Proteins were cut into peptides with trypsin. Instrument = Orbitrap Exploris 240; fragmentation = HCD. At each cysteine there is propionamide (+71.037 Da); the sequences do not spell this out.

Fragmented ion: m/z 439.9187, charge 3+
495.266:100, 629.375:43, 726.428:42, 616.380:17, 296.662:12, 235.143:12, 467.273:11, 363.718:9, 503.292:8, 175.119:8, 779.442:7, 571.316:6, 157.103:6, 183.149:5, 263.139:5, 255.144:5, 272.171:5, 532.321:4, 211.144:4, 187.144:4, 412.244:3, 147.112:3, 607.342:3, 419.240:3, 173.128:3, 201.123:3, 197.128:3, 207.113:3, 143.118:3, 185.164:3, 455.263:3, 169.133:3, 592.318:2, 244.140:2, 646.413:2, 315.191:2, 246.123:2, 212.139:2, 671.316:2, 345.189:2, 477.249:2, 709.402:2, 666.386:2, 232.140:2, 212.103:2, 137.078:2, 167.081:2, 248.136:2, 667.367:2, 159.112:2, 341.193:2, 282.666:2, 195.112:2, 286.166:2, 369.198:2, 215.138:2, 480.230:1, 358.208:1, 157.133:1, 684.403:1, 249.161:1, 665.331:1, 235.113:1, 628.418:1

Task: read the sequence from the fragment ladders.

The uncharged mass of the precursor at m/z 439.9187 (3+) is 1316.734 Da.

Reading from the C-terminal end, the y series starts at water plus a proton (19.018):
y1 175.119: +156.101 = R
y2 272.171: +97.052 = P
y3 419.240: +147.069 = F
y4 532.321: +113.081 = L/I
y5 629.375: +97.054 = P
y6 726.428: +97.053 = P
The last y ion falls 591.31 short of MH+, which corresponds to residues left unassigned

b ions in order from the N-terminus, measured from a proton (1.007):
b2 244.140: +243.133 = a gap, perhaps D + K, or R + S
b3 341.193: +97.053 = P
b5 495.266: +154.073 = a gap, perhaps G + P
b6 592.318: +97.052 = P

So far the sequence reads <gap 243.133>P<gap 154.073>PPPLFPR, with masses in place of the unread parts. Leu and Ile weigh the same, so both are written L.

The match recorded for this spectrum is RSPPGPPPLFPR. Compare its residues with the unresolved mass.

- RS: calculated 243.133, observed 243.133
- PG: calculated 154.074, observed 154.073
Peptide mass: 1316.735 Da (calculated).

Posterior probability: 0.99
Ion assignments: {"175.119": "y1", "183.149": "int. PL-CO", "195.112": "int. PP", "211.144": "int. PL", "244.140": "b2", "248.136": "b5^2+", "255.144": "y2-NH3", "272.171": "y2", "296.662": "b6^2+", "315.191": "y5^2+", "341.193": "b3", "345.189": "b7^2+", "358.208": "int. PLF", "363.718": "y6^2+", "412.244": "y7^2+", "419.240": "y3", "455.263": "int. PPLF", "467.273": "a5", "495.266": "b5", "532.321": "y4", "592.318": "b6", "629.375": "y5", "709.402": "y6-NH3", "726.428": "y6"}